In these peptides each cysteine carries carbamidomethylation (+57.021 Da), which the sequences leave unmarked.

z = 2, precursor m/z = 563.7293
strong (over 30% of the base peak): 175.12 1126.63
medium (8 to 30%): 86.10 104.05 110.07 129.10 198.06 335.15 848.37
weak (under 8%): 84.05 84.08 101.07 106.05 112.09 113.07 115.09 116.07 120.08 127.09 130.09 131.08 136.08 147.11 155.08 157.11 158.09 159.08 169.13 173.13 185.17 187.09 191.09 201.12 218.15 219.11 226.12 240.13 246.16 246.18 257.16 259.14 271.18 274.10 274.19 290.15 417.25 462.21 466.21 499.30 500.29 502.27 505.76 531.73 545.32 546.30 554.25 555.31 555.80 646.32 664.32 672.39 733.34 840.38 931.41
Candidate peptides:
- M(ox)MDSNDLER, moderate
- MM(ox)DSNDLER, very weak
From protein: Large ribosomal subunit assembly factor BipA (typA, A0ABY3Z130)
Position in protein: 46-54
Measured neutral mass: 1125.444 Da
Marked peaks (first sequence): 175.12 y1, 86.10 L/I immonium, 848.37 y7, 104.05 M immonium, 733.34 y6, 158.09 y1-17, 112.09 R-17 immonium, 84.05 E-18 immonium, 417.25 y3, 531.73 p-64^2+, 646.32 y5, 157.11 y1-18

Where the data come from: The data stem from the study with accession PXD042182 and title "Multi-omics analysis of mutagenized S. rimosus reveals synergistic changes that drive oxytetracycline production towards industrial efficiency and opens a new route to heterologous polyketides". The sample material stems from Streptomyces rimosus subsp. rimosus. Sample details: material: cells. Digestion: trypsin. Instrument used: Q Exactive HF. The software merged each recognised isotope cluster into one peak at charge 1.